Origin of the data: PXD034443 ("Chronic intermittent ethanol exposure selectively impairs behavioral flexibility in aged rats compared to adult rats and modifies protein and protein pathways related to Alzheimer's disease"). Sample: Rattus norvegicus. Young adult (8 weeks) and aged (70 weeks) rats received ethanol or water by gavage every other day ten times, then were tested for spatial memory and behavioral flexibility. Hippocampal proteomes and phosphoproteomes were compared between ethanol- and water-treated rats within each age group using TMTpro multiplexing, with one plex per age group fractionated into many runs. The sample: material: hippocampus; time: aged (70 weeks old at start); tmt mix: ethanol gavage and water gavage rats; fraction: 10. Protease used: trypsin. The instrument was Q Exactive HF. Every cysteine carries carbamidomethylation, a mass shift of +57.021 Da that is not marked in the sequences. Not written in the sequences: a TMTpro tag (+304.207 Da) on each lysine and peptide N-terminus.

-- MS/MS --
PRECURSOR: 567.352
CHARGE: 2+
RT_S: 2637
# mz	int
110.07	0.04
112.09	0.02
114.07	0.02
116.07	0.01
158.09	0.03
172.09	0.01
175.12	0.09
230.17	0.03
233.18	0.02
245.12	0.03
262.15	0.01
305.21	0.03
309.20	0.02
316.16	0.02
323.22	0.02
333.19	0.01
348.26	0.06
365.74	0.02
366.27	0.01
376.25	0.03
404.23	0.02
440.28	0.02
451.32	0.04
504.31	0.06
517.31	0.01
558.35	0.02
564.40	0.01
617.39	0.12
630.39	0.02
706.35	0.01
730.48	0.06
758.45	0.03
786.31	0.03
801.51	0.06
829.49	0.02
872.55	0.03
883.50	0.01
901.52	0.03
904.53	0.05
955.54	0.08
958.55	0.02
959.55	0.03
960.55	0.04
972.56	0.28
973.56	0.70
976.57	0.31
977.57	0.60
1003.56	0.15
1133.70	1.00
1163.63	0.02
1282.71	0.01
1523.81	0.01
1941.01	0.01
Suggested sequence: AQLLAASR
Probability correct: 99%
PTMs: only the fixed ones; Formula: C43[13C]7H89N13[15N]2O14; Share of listed intensity explained: 39%; Bonds covered: 7 of 7; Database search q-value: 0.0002; Precursor neutral mass: 1132.689 Da
Assigned peaks: imm(R-NH3) (112.09), y1-NH3 (158.09), y1 (175.12), y2-NH3 (245.12), y2 (262.15), tag ion (305.21), y3-NH3 (316.16), y3 (333.19), a1 (348.26), b1 (376.25), y4 (404.23), b2 (504.31), y5 (517.31), precursor-H2O^2+ (558.35), b3 (617.39), y6 (630.39), b4 (730.48), y7 (758.45), b5 (801.51), b6 (872.55), precursor (1133.70)